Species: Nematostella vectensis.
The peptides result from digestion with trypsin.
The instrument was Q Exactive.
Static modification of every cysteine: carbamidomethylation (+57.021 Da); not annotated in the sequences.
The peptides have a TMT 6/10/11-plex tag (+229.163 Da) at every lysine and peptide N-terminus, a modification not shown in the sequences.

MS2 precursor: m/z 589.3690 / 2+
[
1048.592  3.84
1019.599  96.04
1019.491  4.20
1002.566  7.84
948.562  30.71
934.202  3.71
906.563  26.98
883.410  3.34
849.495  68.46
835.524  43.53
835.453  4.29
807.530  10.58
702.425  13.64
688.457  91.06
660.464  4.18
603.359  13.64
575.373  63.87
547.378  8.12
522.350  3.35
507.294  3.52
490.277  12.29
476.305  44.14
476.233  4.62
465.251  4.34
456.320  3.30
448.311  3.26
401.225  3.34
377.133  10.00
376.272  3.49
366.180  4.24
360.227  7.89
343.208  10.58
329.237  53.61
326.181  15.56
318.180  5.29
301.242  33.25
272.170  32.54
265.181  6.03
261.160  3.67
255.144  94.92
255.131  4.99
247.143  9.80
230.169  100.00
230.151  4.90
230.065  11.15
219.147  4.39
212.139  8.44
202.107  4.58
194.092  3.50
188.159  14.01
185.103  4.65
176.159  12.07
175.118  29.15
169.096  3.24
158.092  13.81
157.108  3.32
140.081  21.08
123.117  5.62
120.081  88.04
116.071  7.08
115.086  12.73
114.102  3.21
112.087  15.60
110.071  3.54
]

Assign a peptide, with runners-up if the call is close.
VFVLFAPR
Confidence: 99%

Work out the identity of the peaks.
112.09 (imm R-NH3), 120.08 (imm F), 157.11 (y1-H2O), 158.09 (y1-NH3), 169.10 (int. AP), 175.12 (y1), 219.15 (int. FV-CO), 230.17 (tag ion), 247.14 (int. FV), 255.14 (y2-NH3), 261.16 (int. LF), 272.17 (y2), 301.24 (a1), 326.18 (y3-NH3), 329.24 (b1), 343.21 (y3), 360.23 (int. FVL), 448.31 (a2), 476.31 (b2), 490.28 (y4), 507.29 (int. FVLF), 547.38 (a3), 575.37 (b3), 603.36 (y5), 660.46 (a4), 688.46 (b4), 702.43 (y6), 807.53 (a5), 835.52 (b5), 849.50 (y7), 906.56 (b6)

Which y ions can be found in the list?
y1, y2, y3, y4, y5, y6 and y7.

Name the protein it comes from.
Uncharacterized protein (NEMVEDRAFT_v1g207295, A7S5X4), residues 381 to 388.